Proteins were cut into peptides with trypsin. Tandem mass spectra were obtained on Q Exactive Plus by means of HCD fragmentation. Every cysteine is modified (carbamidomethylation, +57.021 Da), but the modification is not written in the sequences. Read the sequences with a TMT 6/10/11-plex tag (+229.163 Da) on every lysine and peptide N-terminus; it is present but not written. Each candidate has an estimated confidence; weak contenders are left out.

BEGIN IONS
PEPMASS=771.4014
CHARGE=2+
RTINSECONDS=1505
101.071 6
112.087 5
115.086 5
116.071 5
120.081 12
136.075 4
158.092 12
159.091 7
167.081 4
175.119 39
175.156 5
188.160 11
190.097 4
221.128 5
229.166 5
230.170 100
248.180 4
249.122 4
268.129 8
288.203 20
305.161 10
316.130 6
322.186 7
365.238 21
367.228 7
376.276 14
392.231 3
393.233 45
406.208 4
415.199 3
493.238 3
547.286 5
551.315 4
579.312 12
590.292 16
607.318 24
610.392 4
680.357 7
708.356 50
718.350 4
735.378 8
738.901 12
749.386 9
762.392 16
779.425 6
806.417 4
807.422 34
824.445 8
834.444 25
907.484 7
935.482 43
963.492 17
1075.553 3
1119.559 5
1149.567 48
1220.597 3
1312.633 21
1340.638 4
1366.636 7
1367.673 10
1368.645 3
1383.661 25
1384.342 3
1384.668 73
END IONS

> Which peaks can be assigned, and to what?
175.12 [y1] | 322.19 [y2] | 607.32 [y5] | 735.38 [y6] | 834.44 [y7] | 963.49 [y8] | 1149.57 [y9] | 393.23 [b1] | 579.31 [b2] | 708.36 [b3] | 807.42 [b4] | 935.48 [b5] | 1119.56 [b7] | 1367.67 [b9] | 158.09 [y1-NH3] | 305.16 [y2-NH3] | 406.21 [y3-NH3] | 493.24 [y4-NH3] | 590.29 [y5-NH3] | 718.35 [y6-NH3] | 365.24 [a1] | 551.32 [a2] | 680.36 [a3] | 779.43 [a4] | 907.48 [a5] | 762.39 [p-H2O 2+] | 221.13 [internal TF-CO] | 249.12 [internal TF] | 316.13 [internal WE] | 415.20 [internal WEV] | 101.07 [immonium Q] | 112.09 [immonium R-NH3] | 120.08 [immonium F] | 136.08 [immonium Y] | 159.09 [immonium W] | 230.17 [whole tag]

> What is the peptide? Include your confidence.
YWEVQPSTFR - confident, 99%

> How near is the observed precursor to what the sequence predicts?
A theoretical m/z of 771.4011 puts the error at +0.3 ppm.

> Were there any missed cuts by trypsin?
None present.

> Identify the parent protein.
Asporin (BGN, E1BT96), residues 347 to 356.